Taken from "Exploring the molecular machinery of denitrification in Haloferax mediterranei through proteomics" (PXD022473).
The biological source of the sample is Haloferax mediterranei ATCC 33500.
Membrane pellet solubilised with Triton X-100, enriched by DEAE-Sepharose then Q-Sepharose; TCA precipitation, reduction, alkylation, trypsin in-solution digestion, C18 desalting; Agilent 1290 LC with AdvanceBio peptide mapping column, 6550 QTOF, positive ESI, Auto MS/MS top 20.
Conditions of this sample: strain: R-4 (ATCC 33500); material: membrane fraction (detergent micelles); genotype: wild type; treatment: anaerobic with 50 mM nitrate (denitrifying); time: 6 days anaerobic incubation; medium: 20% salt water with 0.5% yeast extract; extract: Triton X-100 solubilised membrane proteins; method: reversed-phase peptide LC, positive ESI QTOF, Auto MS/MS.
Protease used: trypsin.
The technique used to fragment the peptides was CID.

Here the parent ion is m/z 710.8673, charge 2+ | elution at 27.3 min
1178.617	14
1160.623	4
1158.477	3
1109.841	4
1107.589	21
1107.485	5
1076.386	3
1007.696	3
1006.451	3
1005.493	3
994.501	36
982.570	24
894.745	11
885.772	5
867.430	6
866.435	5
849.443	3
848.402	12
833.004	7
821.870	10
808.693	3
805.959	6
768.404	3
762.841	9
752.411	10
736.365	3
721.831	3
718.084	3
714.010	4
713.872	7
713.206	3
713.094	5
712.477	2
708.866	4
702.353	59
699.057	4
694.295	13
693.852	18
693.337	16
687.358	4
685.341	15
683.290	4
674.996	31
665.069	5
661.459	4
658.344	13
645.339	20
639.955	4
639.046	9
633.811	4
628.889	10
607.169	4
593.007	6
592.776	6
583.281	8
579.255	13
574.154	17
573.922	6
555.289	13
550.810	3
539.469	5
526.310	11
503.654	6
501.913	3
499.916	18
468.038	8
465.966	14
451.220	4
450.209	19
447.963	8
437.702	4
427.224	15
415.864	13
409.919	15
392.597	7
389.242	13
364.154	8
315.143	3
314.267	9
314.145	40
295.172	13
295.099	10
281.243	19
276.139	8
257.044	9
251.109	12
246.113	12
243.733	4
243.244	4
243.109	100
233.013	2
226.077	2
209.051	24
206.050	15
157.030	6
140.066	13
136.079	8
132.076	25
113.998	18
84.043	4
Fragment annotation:
- 526.310: y4
- 752.411: y6
- 866.435: y7
- 994.501: y8
- 1107.589: y9
- 1178.617: y10
- 243.109: b2
- 314.145: b3
- 427.224: b4
- 555.289: b5
- 1160.623: y10-H2O
- 645.339: y11-NH3²⁺
- 702.353: precursor-NH3²⁺
Candidates, best first:
#1 NQAIQNPEHTIR, probability 99%
Modifications: none | Elemental formula: C59H97N21O20 | Theoretical neutral mass: 1419.7219 Da | Intensity explained: 32% | Backbone bonds with an ion: 6 of 11 | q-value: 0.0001 | Source protein: Chaperone protein DnaK (dnaK, Q9HHB9) | Position in protein: 58-69 | Organism: Haloferax mediterranei